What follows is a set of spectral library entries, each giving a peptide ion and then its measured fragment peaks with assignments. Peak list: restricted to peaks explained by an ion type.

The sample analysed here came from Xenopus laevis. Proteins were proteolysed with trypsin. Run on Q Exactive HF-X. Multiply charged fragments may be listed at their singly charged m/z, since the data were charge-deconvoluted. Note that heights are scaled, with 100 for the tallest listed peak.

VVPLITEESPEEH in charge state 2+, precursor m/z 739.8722
102.055 9 imm(E)
110.071 22 imm(H)
156.076 45 y1
171.149 35 a2
199.144 14 b2
267.108 9 y2-H2O
285.119 15 y2
324.228 29 int PLI
511.213 60 y4
598.247 26 y5
631.802 6 y11-H2O^2
709.274 6 y6-H2O
727.287 14 y6
856.330 24 y7
957.377 100 y8
1070.463 72 y9
1183.553 16 y10
1280.600 89 y11
Match confidence: almost certain

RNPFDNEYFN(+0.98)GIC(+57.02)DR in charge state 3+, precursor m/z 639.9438
102.055 16 imm(E)
120.081 77 imm(F)
133.043 3 imm(C(cam))
136.076 100 imm(Y)
175.119 21 y1
230.077 6 int DN
244.093 3 int NE
271.151 15 b2
290.147 3 y2
433.151 4 y3-NH3
437.196 8 b7^2
441.691 4 y7^2
450.177 14 y3
487.277 3 a4
515.273 10 b4
563.262 7 y4
620.282 48 y5
630.300 35 b5
717.299 3 y6-H2O
718.282 8 y6-NH3
735.309 92 y6
744.342 30 b6
845.387 29 a7
856.361 4 b7-NH3
864.364 9 y7-H2O
873.385 99 b7
882.377 80 y7
1008.456 17 a8
1019.425 3 b8-NH3
1036.449 34 b8
1045.443 14 y8
1183.522 2 b9
Match confidence: almost certain

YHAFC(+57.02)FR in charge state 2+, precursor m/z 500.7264
110.072 37 imm(H)
120.081 8 imm(F)
133.043 16 imm(C(cam))
136.076 30 imm(Y)
158.092 5 y1-NH3
175.119 22 y1
273.135 15 a2
301.130 48 b2
305.161 4 y2-NH3
372.167 5 b3
465.190 5 y3-NH3
482.216 5 y3
629.286 28 y4
700.323 100 y5
837.384 40 y6
Match confidence: almost certain

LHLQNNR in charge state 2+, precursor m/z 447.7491
101.072 1 imm(Q)
110.072 30 imm(H)
112.087 2 imm(R-NH3)
158.093 2 y1-NH3
175.120 14 y1
223.156 22 a2
242.150 6 int LQ
251.151 58 b2
272.136 1 y2-NH3
289.162 1 y2
364.235 7 b3
386.179 3 y3-NH3
403.207 5 y3
513.255 3 y4-H2O
514.237 4 y4-NH3
531.264 36 y4
627.323 5 y5-NH3
644.349 100 y5
764.379 4 y6-NH3
781.407 63 y6
Match confidence: almost certain